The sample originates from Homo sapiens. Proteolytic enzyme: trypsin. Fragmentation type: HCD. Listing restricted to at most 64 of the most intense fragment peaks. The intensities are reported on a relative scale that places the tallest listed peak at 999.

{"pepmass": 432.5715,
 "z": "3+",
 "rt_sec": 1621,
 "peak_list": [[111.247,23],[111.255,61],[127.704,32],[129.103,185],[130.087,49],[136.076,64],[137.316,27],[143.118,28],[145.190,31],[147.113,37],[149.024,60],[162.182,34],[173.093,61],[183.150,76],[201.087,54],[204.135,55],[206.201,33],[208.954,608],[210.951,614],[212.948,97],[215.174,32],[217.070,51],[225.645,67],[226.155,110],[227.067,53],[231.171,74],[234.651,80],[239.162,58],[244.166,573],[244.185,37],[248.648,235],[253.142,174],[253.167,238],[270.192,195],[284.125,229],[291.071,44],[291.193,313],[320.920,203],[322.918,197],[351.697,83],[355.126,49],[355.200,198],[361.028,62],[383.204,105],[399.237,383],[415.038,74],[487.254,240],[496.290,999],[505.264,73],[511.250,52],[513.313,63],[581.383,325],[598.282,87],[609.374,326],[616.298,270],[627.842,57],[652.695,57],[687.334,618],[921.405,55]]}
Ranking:
- LREPIAQ(+0.98)DQPK	high
Modified residues: deamidation on Q7
Molecular formula: C56H94N16O19
Error: +3.5 ppm
Matched intensity: 56%
Backbone bonds with an ion: 8 of 10
Protein: Protein FAM78A (FAM78A, Q5JUQ0)
Protein positions: 231-241
Observed mass: 1294.693 Da
Residues the ladder does not order: L1-R2, D8-Q9
Fragment ions:
496.290,b4
687.334,y6
244.166,y2
399.237,b3
609.374,b5
581.383,a5
616.298,y5
487.254,y4
253.167,b2-17
248.648,b4^2+
355.200,y3-17
270.192,b2
129.103,y1-18
226.155,y2-18
383.204,int(REP)
598.282,y5-18
173.093,int(AQ(+0.98)-28)
201.087,int(AQ(+0.98))
130.087,y1-17
147.113,y1